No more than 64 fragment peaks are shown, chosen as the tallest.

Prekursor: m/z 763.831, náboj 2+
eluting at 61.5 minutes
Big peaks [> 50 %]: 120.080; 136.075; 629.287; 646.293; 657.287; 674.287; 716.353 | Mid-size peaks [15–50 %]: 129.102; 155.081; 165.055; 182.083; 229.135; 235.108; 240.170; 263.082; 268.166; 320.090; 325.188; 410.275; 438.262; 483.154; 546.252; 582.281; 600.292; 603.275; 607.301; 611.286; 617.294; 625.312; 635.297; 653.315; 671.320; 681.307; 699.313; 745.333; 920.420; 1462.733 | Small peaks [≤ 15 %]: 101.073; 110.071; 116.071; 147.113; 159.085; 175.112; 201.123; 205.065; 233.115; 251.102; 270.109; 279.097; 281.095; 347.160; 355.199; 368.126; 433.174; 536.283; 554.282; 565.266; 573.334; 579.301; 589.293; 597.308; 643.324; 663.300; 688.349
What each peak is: {"120.08": "imm. F", "136.08": "imm. Y", "182.08": "y1", "251.10": "a2", "268.17": "internal PGI", "270.11": "internal DPG", "279.10": "b2", "320.09": "internal GM[Oxidation]D", "325.19": "internal PGIG", "368.13": "internal YGM[Oxidation]", "433.17": "b4", "483.15": "internal YGM[Oxidation]D", "546.25": "b5", "603.28": "b6", "716.35": "b7"}
Peptide candidates: {"YDPGIGIYGM[Oxidation]DFY": "75%", "something else": "25%"}
Measured neutral mass: 1525.647 Da

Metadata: Digestion protease: trypsin.